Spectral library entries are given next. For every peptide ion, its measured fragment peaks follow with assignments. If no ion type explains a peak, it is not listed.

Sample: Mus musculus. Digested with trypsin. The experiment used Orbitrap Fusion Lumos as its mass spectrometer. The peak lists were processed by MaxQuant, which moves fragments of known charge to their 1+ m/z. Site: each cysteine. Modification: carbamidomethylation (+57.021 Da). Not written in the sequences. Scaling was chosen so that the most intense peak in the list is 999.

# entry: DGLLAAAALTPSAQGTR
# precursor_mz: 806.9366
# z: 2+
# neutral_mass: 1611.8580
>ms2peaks
175.1188|78 <y1>
185.1275|62 <internal-LA>
258.1455|118 <a3>
284.1950|92 <internal-GLL>
286.1405|410 <b3>
357.1786|70 <internal-TPSA>
399.2236|104 <b4>
470.2570|117 <b5>
513.3041|94 <a6>
541.2980|115 <b6>
612.3342|199 <b7>
683.3728|247 <b8>
699.3463|91 <y7-NH3>
716.3702|918 <y7>
817.4180|799 <y8>
930.5013|659 <y9>
1001.5399|865 <y10>
1072.5735|999 <y11>
1143.6091|621 <y12>
1214.6454|610 <y13>
$$$$
Confidence in the match: near certain, 99%

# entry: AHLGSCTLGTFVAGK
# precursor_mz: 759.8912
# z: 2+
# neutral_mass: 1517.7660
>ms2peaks
129.1022|119 <y1-H2O>
130.0865|48 <y1-NH3>
147.1127|67 <y1>
181.1086|129 <a2>
186.1249|44 <y2-H2O>
204.1343|190 <y2>
209.1035|999 <b2>
223.1548|39 <internal-HL-CO>
251.1521|45 <internal-HL>
275.1724|271 <y3>
304.1748|37 <b3-H2O>
322.1888|355 <b3>
374.2421|82 <y4>
379.2077|49 <b4>
448.2320|31 <b5-H2O>
521.3069|68 <y5>
622.3508|40 <y6>
679.3818|167 <y7>
727.3215|35 <b7>
840.4026|49 <b8>
893.5181|55 <y9>
980.4615|135 <b10-H2O>
998.4700|79 <b10>
1053.5416|109 <y10>
1117.5541|39 <a11>
1127.5234|51 <b11-H2O>
1140.5800|84 <y11>
1145.5453|135 <b11>
1197.5992|498 <y12>
1244.6261|106 <b12>
1310.6833|513 <y13>
1447.7416|211 <y14>
$$$$
Confidence in the match: near certain, 99%

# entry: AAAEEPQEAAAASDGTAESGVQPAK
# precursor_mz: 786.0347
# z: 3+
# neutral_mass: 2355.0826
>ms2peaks
169.0975|137 <internal-PA>
173.0923|106 <internal-TA>
201.0869|190 <internal-AE>
214.1185|167 <b3>
218.1500|145 <y2>
226.1189|288 <internal-PQ>
256.0930|154 <internal-ASD-H2O>
274.1045|92 <internal-ASD>
315.2033|999 <y3>
325.1529|79 <b4-H2O>
329.1443|77 <internal-QEA>
330.1313|175 <internal-AEE>
343.1637|177 <b4>
355.1622|364 <internal-EPQ>
443.2631|140 <y4>
472.2041|239 <b5>
568.2761|214 <internal-PQEAAA>
599.3544|222 <y6>
686.3835|670 <y7>
815.4285|623 <y8>
826.3597|444 <b8>
886.4656|582 <y9>
897.4000|415 <b9>
934.4424|126 <y20-NH3 2+>
968.4305|342 <b10>
987.5067|94 <y10>
1026.5238|99 <y11-H2O>
1039.4712|265 <b11>
1044.5289|417 <y11>
1110.5101|79 <b12>
1159.5516|100 <y12>
1228.5726|78 <y13-H2O>
1246.5928|393 <y13>
1299.6125|99 <y14-H2O>
1317.6340|93 <y14>
1370.6512|96 <y15-H2O>
$$$$
Confidence in the match: near certain, 99%